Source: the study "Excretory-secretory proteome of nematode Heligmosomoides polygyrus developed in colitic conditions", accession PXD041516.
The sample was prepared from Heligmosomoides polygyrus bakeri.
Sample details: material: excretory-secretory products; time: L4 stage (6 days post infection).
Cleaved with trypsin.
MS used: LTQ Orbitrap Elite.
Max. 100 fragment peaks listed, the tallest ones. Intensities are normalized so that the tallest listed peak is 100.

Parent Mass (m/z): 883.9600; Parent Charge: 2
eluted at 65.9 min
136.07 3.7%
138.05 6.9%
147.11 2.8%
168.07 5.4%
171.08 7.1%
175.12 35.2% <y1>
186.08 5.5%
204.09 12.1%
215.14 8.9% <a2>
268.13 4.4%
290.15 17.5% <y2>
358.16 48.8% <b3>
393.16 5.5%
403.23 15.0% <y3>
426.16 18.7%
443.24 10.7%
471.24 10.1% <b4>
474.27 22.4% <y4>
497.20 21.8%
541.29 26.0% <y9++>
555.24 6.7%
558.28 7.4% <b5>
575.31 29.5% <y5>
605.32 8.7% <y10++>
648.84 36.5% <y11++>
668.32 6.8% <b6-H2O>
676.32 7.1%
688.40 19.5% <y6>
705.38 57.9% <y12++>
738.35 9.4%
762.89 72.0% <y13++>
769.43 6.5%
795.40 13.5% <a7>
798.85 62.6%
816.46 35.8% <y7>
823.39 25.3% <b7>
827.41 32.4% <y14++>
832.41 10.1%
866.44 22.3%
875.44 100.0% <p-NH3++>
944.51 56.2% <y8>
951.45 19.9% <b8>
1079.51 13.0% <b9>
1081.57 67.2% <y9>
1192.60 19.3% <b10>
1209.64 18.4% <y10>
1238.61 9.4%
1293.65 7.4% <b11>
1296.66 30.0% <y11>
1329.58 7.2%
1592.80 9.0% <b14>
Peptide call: IEDLSQHQQLTAIDR
P(correct): 90%
Mods: none; Theoretical neutral mass: 1765.8959 Da; Precursor error: +5.4 ppm; Observed mass: 1765.905 Da; Order not shown by the fragments: none